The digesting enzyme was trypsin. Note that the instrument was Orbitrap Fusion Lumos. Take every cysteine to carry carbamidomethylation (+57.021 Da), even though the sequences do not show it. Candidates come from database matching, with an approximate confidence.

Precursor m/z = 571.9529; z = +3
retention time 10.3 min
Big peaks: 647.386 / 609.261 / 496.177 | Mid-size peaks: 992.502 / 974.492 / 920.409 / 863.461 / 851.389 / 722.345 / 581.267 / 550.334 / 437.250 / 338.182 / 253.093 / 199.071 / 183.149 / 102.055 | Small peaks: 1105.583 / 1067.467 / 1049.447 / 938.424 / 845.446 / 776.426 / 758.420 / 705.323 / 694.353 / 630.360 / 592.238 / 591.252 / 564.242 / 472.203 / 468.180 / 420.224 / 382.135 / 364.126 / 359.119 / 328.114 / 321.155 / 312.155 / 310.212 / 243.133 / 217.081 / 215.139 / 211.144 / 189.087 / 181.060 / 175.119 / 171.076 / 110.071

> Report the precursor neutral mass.
1712.837 Da; that is (m/z − 1.00728) times 3.

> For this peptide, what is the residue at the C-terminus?
Arginine (R)

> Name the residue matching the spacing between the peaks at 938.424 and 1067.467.
Peak-to-peak difference 129.043; matches glutamate (E), residue mass 129.043.

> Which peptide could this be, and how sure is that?
HDENILESEPIVYR
Reliability: secure, 99%

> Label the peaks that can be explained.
{"102.06": "immonium E", "110.07": "immonium H", "175.12": "y1", "183.15": "internal PI-CO", "189.09": "internal ES-CO", "199.07": "internal ES-H2O", "211.14": "internal PI", "215.14": "internal LE-CO", "217.08": "internal ES", "243.13": "internal LE", "253.09": "b2", "310.21": "internal PIV", "321.16": "y2-NH3", "338.18": "y2", "359.12": "internal DEN", "364.13": "b3-H2O", "382.14": "b3", "420.22": "y3-NH3", "437.25": "y3", "468.18": "a4", "472.20": "internal DENI", "496.18": "b4", "550.33": "y4", "581.27": "a5", "591.25": "b5-H2O", "592.24": "b5-NH3", "609.26": "b5", "630.36": "y5-NH3", "647.39": "y5", "694.35": "a6", "705.32": "b6-NH3", "722.35": "b6", "758.42": "y6-H2O", "776.43": "y6", "845.45": "y7-H2O", "851.39": "b7", "863.46": "y7", "920.41": "b8-H2O", "938.42": "b8", "974.49": "y8-H2O", "992.50": "y8", "1049.45": "b9-H2O", "1067.47": "b9", "1105.58": "y9"}

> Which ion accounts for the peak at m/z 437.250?
The m/z 437.250 peak is y3, meaning the last 3 residues (VYR), charge 1+.